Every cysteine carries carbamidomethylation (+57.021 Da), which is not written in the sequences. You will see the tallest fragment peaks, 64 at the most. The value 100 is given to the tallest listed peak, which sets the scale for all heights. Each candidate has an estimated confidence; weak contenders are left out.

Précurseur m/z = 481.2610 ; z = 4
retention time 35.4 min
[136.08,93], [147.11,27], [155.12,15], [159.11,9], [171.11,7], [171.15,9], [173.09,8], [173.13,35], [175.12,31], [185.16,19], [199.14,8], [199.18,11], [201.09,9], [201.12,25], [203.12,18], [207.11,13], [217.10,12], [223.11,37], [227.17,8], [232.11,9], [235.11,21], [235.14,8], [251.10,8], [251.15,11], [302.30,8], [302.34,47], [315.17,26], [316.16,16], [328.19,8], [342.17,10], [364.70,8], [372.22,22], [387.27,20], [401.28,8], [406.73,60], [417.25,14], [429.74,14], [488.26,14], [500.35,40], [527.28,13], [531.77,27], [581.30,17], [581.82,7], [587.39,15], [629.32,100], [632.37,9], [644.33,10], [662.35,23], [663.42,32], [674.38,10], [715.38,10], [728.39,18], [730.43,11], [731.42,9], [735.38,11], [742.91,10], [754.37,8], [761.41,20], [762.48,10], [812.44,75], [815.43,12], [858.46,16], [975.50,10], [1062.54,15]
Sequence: DKIFTGVVSYPMRPSPK, probability 90%
Mods: none | Formula: C88H140N22O24S | Precursor error: +0.9 ppm | Intensity explained: 32% | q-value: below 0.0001 | Residues the ladder does not order: D1-G6, M12-P16
Peaks accounted for: 136.08: immonium Y | 812.44: y7 | 406.73: y7++ | 531.77: y9++ | 147.11: y1 | 662.35: b6 | 761.41: b7 | 581.30: y10++ | 1062.54: y9 | 488.26: y8++ | 644.33: b6-H2O | 715.38: y6 | 975.50: y8

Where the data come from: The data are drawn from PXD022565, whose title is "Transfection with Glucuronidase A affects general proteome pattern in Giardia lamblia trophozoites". Species sampled: Giardia duodenalis assemblage B. Recorded for this sample: strain: WBC6; material: trophozoites; genotype: wild type (untransfected); medium: modified TYI-S-33. Digested with trypsin. Mass spectrometer Q Exactive HF, fragmentation HCD.